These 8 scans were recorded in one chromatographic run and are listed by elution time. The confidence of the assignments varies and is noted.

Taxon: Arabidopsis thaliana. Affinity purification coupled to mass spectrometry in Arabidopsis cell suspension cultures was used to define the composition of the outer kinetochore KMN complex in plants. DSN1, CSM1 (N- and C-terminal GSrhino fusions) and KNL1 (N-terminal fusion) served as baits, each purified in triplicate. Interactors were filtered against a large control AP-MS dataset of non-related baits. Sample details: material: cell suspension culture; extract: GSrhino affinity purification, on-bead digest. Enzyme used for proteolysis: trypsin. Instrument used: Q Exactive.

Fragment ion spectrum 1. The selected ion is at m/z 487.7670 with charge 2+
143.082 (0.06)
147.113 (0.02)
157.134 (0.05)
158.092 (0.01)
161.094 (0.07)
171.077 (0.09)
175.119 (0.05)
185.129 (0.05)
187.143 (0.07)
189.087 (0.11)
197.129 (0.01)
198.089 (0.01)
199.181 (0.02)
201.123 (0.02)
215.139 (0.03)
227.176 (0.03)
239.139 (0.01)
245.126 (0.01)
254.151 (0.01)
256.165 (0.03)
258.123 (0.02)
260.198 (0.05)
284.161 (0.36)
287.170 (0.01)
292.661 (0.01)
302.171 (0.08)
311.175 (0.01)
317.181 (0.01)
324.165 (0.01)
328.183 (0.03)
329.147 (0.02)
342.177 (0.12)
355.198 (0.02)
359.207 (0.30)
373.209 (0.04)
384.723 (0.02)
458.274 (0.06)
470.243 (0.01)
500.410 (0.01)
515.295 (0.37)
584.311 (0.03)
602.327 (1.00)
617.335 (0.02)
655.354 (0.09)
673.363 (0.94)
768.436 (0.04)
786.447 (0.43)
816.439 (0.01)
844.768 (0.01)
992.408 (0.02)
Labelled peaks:
  175.119 y1 +R
  602.327 y5
  673.363 y6 +A
  201.123 b2 +VT
  302.171 b3 +T
  373.209 b4 +A
  158.092 y1-NH3
  584.311 y5-H2O
  292.661 y5-H2O²⁺
  655.354 y6-H2O
  328.183 y6-H2O²⁺
  284.161 b3-H2O
  355.198 b4-H2O
  157.134 internal AL-CO
  185.129 internal AL
Peptide call: VTTAENALR
Match confidence: possible

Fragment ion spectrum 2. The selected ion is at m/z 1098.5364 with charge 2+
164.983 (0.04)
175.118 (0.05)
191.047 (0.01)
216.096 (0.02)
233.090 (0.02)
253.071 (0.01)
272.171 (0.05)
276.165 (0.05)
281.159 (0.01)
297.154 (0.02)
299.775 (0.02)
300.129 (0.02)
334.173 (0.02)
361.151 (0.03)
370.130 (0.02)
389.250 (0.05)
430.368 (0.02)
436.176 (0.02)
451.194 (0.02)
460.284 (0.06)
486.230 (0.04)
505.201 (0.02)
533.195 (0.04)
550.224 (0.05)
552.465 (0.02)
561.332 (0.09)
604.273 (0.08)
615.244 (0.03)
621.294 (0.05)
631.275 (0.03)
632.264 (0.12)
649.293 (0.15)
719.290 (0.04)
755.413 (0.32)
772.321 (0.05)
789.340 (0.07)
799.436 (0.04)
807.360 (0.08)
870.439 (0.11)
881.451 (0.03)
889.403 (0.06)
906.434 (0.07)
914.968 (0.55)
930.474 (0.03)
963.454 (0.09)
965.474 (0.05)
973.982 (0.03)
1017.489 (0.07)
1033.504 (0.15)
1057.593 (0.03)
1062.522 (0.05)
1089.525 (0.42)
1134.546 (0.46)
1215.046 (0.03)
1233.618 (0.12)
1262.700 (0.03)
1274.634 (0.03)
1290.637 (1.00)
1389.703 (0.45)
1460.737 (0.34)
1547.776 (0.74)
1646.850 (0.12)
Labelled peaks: -
Peptide call: none found

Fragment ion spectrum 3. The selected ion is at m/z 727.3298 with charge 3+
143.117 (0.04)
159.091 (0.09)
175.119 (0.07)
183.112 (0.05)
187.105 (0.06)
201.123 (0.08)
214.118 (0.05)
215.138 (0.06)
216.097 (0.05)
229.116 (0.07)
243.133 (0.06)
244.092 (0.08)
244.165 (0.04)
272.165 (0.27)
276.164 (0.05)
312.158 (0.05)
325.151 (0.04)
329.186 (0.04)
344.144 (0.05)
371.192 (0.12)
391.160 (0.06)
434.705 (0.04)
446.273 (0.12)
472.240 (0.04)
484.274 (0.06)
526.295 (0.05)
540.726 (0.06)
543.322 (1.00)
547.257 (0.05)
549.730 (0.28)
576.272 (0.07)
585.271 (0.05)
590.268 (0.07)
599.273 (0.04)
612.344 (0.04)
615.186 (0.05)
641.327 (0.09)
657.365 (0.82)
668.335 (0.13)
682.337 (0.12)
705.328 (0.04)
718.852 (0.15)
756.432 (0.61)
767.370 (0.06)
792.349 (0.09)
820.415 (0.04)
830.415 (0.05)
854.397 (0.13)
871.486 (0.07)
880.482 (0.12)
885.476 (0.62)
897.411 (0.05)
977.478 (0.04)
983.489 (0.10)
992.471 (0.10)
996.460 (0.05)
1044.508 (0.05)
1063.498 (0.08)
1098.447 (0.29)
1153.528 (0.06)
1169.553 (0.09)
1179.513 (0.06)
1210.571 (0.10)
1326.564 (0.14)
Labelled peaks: -
Peptide call: no peptide assigned

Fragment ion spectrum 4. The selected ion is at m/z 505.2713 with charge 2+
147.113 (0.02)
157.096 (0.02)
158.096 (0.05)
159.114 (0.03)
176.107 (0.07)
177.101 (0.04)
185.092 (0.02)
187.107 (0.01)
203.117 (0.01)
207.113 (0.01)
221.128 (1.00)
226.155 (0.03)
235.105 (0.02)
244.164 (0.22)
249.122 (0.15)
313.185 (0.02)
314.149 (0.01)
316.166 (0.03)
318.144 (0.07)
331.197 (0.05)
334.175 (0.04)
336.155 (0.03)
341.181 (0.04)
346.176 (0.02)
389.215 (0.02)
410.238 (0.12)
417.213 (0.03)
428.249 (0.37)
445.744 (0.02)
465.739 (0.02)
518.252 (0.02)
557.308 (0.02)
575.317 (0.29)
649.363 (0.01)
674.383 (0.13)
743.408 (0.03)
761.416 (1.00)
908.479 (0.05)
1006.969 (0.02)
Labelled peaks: -
Peptide call: no reliable match

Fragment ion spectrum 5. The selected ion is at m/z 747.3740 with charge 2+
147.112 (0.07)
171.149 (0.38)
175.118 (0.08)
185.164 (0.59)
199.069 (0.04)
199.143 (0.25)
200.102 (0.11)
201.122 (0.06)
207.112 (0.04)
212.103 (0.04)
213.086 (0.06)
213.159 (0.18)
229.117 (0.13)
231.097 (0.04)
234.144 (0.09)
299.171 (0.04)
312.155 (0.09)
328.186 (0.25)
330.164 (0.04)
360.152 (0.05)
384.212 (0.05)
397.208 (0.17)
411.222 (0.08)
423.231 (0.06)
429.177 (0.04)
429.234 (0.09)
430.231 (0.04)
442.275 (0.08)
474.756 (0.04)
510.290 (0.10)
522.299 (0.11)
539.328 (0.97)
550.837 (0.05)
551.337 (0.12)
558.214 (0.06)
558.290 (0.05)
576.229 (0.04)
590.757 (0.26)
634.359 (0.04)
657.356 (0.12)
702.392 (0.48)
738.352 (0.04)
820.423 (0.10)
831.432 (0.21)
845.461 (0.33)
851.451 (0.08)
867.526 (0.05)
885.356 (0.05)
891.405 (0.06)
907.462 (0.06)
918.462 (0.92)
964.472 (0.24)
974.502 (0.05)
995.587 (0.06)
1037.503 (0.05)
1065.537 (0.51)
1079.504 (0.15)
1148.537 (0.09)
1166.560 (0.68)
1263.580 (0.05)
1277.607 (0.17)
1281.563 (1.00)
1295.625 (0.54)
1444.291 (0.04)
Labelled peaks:
  147.112 y1 +K
  851.451 y7
  1037.503 y9 +DA
  1166.560 y10 +E
  1281.563 y11 +D
  213.159 b2 +VL
  328.186 b3 +D
  1148.537 y10-H2O
  1263.580 y11-H2O
  185.164 a2
Peptide call: VLDEDAYVEAIEK
Match confidence: possible

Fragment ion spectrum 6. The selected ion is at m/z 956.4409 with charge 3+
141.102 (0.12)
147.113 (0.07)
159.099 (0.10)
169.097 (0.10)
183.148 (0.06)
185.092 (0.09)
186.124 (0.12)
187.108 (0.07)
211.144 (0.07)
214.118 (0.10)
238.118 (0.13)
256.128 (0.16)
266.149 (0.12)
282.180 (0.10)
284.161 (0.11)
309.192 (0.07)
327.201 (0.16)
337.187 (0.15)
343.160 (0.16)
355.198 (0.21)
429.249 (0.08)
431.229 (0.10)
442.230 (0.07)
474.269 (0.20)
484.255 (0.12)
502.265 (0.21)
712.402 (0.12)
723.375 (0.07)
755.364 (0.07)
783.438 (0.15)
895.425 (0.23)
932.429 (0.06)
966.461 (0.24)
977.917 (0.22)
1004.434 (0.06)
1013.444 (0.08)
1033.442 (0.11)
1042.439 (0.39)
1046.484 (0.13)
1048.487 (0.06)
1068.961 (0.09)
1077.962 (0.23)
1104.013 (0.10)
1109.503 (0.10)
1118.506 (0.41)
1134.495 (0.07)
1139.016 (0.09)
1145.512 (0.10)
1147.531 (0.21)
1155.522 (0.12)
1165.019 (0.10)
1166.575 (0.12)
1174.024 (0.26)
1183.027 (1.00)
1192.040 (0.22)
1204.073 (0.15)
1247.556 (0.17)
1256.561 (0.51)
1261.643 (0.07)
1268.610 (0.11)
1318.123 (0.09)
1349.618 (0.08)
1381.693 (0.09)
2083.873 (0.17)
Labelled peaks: -
Peptide call: no confident match

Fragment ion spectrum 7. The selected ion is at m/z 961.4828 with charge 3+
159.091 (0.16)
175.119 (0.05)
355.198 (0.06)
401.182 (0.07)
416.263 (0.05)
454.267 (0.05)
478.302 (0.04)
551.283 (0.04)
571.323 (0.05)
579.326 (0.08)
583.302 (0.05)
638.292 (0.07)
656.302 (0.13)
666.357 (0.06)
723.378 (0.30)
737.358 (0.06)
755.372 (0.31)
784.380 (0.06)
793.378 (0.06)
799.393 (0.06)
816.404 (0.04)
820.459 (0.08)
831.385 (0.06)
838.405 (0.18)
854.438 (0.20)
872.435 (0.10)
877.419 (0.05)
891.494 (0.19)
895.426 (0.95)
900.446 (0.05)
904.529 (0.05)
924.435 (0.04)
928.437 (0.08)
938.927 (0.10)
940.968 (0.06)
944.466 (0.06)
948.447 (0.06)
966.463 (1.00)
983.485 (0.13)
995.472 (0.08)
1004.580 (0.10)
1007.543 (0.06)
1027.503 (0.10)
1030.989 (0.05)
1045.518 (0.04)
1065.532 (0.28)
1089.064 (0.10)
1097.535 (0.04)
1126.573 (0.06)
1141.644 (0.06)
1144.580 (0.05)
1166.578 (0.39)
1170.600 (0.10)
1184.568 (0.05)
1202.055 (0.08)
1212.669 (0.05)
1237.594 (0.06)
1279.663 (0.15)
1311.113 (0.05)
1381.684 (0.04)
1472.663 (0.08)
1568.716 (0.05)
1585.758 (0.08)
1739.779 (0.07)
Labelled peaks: -
Peptide call: none found

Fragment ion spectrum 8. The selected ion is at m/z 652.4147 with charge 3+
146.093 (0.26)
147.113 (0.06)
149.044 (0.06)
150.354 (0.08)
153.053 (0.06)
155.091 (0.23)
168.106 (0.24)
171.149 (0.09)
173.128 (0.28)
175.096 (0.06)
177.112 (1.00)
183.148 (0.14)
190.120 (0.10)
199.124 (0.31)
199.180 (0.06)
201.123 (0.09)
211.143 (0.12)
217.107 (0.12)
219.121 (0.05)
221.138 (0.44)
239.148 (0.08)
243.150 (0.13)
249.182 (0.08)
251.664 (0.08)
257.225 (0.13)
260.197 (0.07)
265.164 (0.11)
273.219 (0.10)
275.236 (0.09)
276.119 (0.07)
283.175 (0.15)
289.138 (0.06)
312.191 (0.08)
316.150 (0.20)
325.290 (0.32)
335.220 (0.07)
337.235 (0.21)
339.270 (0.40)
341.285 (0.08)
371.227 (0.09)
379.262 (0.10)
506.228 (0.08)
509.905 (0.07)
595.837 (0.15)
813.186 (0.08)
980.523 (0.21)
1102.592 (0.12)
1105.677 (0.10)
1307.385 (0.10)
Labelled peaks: -
Peptide call: no reliable match